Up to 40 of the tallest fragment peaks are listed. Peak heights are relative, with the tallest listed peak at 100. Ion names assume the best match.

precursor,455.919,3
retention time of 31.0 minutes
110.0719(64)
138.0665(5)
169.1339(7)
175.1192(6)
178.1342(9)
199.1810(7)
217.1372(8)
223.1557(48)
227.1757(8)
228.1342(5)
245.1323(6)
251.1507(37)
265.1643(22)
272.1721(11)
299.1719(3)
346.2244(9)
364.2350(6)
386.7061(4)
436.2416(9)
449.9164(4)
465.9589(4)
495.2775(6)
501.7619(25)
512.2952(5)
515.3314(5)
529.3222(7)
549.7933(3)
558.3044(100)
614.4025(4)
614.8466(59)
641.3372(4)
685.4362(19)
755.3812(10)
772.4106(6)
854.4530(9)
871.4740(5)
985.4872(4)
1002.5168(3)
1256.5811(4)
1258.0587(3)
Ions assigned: 175.12 [y1], 272.17 [y2], 529.32 [y4], 265.16 [y4++], 772.41 [y6], 386.71 [y6++], 871.47 [y7], 436.24 [y7++], 1002.52 [y8], 501.76 [y8++], 558.30 [y9++], 614.85 [y10++], 251.15 [b2], 364.24 [b3], 495.28 [b4], 512.30 [y4-NH3], 641.34 [y5-NH3], 755.38 [y6-NH3], 854.45 [y7-NH3], 985.49 [y8-NH3], 549.79 [y9-NH3++], 346.22 [b3-H2O], 223.16 [a2], 449.92 [prec-H2O+++], 199.18 [internal LL-CO], 217.14 [internal LM-CO], 227.18 [internal LL], 245.13 [internal LM], 110.07 [imm H]
Possible identities: {"HLLMVNETRPR": "99%"}
Theoretical neutral mass: 1364.7347 Da
Bonds covered: 8 of 10
Protein's organism: Homo sapiens
Order not fixed by the main ion series: N6-E7, T8-R9

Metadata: The biological material was derived from Homo sapiens. Dissociation method: HCD.